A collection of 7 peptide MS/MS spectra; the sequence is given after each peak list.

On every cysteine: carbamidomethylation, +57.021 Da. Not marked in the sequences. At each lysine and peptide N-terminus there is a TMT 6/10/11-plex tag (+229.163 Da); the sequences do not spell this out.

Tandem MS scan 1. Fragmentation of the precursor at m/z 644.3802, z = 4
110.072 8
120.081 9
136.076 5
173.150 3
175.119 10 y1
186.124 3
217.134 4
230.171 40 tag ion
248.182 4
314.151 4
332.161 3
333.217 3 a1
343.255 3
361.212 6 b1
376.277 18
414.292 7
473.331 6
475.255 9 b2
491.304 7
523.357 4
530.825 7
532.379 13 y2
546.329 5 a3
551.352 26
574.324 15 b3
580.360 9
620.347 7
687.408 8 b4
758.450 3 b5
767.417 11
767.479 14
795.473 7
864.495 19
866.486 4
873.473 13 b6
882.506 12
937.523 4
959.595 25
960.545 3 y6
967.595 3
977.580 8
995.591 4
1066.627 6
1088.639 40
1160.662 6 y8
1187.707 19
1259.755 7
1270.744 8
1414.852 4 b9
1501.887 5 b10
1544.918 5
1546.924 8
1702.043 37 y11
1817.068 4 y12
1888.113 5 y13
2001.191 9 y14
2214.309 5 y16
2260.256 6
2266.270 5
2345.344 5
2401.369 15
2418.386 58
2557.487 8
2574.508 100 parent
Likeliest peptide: MNVLADALKSINNAEKR
Match probability: 0.99
Mods: only the fixed ones; Chemical formula: C103[13C]12H199N28[15N]3O32S; Measured neutral mass: 2573.492 Da

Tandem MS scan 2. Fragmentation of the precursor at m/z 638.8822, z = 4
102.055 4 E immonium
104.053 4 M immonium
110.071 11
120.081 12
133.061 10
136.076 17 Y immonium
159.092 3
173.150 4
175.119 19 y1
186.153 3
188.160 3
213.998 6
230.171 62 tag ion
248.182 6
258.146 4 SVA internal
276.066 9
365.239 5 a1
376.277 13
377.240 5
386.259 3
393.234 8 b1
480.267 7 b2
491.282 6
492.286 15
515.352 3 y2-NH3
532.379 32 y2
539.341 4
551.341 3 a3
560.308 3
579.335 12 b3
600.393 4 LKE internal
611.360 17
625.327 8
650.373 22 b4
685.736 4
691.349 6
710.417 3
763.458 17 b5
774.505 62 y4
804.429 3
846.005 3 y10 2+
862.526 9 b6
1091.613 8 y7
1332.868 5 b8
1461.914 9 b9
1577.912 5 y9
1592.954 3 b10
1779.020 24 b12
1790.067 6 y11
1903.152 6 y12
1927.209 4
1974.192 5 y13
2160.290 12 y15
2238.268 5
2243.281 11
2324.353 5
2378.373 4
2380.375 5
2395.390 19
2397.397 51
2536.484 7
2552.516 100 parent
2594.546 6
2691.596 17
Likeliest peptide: YSVALVLKEMADLEKR
Match probability: 0.99
Mods: only the fixed ones; Chemical formula: C107[13C]12H201N24[15N]3O31S; Measured neutral mass: 2551.500 Da

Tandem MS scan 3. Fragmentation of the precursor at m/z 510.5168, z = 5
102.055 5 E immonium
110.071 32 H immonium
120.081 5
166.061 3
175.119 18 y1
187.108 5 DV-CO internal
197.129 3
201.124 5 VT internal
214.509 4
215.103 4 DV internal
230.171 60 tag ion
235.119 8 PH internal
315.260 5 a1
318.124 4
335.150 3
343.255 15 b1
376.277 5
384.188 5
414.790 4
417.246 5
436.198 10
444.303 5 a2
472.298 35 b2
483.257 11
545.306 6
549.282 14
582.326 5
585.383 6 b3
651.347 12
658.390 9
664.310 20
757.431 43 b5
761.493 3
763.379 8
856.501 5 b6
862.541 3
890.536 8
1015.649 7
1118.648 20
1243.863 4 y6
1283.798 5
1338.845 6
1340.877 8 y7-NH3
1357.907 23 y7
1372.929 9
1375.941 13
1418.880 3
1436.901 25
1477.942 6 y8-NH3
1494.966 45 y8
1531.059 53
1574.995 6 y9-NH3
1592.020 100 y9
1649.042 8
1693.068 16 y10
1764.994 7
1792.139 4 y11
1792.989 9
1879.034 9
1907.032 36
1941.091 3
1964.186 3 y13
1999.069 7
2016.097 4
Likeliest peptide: IELGDVTPHNIKQLKR
Match probability: 0.99
Mods: only the fixed ones; Chemical formula: C106[13C]12H201N28[15N]3O30; Measured neutral mass: 2547.548 Da

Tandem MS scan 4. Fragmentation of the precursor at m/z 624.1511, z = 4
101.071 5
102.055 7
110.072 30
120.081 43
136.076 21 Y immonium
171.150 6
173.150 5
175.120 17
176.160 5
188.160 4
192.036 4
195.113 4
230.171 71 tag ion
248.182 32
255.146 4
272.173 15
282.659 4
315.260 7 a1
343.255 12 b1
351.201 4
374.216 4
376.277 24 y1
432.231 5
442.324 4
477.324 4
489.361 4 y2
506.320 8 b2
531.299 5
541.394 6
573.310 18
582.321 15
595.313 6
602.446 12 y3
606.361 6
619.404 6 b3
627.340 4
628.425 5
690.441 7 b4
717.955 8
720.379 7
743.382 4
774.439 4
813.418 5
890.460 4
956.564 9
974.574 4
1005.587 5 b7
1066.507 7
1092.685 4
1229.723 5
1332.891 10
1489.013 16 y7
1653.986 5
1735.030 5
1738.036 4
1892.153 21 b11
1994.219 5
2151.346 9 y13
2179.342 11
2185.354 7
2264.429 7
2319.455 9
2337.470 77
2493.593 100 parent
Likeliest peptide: LYLALSDKKGDLLK
Match probability: 0.99
Mods: only the fixed ones; Chemical formula: C105[13C]16H205N21[15N]4O29; Measured neutral mass: 2492.575 Da

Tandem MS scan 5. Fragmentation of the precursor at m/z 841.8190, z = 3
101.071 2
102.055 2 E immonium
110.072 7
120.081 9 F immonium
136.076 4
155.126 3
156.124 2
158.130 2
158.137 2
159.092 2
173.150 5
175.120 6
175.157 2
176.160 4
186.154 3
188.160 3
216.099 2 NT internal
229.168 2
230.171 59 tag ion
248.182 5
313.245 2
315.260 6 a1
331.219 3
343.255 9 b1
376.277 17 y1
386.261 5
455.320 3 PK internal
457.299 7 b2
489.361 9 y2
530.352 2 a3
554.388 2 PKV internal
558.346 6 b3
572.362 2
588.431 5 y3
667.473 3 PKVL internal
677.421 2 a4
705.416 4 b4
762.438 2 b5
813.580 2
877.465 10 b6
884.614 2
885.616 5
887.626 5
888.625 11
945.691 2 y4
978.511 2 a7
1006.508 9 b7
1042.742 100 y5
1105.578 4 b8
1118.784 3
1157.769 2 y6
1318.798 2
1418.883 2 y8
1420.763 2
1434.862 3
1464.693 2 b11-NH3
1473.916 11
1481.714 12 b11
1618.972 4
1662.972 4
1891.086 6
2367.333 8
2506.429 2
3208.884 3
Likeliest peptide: LNTFGDEVFNDPKVLK
Match probability: 0.99
Mods: only the fixed ones; Chemical formula: C108[13C]12H190N23[15N]3O32; Measured neutral mass: 2522.435 Da

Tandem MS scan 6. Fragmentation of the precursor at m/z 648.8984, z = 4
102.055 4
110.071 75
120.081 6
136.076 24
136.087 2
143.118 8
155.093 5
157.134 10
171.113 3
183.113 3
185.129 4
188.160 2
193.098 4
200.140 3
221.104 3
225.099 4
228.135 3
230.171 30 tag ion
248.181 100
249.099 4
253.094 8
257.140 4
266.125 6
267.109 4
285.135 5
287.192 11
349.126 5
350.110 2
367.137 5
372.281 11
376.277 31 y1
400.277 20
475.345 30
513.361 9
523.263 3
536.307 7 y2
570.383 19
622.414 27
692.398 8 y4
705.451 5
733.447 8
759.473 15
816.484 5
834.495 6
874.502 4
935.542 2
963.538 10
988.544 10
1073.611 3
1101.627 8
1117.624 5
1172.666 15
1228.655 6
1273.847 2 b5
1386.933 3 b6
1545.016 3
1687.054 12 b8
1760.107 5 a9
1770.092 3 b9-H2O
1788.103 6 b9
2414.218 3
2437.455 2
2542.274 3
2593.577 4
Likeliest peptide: DKTIKLWNTLGVCK
Match probability: 0.90
Mods: only the fixed ones; Chemical formula: C107[13C]16H206N24[15N]4O29S; Measured neutral mass: 2591.564 Da

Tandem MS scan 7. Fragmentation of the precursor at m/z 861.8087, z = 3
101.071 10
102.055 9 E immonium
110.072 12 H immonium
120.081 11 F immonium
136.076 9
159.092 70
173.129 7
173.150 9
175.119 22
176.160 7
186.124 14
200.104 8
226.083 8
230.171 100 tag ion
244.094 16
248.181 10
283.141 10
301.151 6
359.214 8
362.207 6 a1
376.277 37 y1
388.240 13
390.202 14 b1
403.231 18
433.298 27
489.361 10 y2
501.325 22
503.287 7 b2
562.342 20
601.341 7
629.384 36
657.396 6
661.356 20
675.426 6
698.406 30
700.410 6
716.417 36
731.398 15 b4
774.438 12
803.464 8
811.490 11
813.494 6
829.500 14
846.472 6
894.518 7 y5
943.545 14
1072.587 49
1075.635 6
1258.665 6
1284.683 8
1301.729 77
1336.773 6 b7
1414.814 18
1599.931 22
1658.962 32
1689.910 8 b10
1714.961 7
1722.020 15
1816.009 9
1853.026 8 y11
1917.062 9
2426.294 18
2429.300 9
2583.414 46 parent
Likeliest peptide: CLLDTFKHTDEEFLK
Match probability: 0.90
Mods: only the fixed ones; Chemical formula: C109[13C]12H190N23[15N]3O33S; Measured neutral mass: 2582.404 Da

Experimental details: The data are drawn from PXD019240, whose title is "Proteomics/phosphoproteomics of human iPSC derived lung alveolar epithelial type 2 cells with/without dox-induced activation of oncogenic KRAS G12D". Derived from Homo sapiens. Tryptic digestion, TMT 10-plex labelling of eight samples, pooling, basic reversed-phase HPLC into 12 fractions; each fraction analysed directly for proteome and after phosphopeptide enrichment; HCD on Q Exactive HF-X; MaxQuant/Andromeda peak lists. enzyme=trypsin. Mass spectrometer used: Q Exactive HF-X. Fragment peaks have been charge-reduced to 1+ wherever their charge could be determined.